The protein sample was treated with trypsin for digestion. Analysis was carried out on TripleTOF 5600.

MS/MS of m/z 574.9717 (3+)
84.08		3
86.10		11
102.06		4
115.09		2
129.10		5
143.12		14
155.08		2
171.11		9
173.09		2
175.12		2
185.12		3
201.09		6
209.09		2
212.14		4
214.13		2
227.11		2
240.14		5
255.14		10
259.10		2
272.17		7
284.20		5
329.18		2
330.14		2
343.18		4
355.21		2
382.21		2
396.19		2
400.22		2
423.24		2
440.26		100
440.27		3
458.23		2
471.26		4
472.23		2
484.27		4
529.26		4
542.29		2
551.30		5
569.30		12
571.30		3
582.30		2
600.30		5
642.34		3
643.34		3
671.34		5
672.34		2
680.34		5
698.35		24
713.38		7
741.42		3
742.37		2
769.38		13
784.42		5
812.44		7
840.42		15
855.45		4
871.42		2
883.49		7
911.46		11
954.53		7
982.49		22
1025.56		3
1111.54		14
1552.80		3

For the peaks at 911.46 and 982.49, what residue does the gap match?
The two peaks differ by 71.03; this matches alanine (A), residue mass 71.04.

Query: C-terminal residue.
The residue is arginine (R).

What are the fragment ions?
immonium K-NH3 84.08, immonium L/I 86.10, a2 143.12, b2 171.11, y1 175.12, y2-NH3 255.14, y2 272.17, b3 284.20, internal-AEK 329.18, y4-NH3 423.24, y4 440.26, b5 484.27, y5-H2O 551.30, y5 569.30, y6-H2O 680.34, y6 698.35, b7 741.42, y7 769.38, b8 812.44, y8 840.42, b9 883.49, y9 911.46, b10 954.53, y10 982.49, b11 1025.56, y11 1111.54, y15 1552.80

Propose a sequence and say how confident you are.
{"AVIAEKEAAAAEEPAPR": "very high"}

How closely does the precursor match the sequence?
Taking 574.9722 as the calculated m/z, the error equals -0.9 ppm.

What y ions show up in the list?
y1, y2, y4, y5, y6, y7, y8, y9, y10, y11 and y15.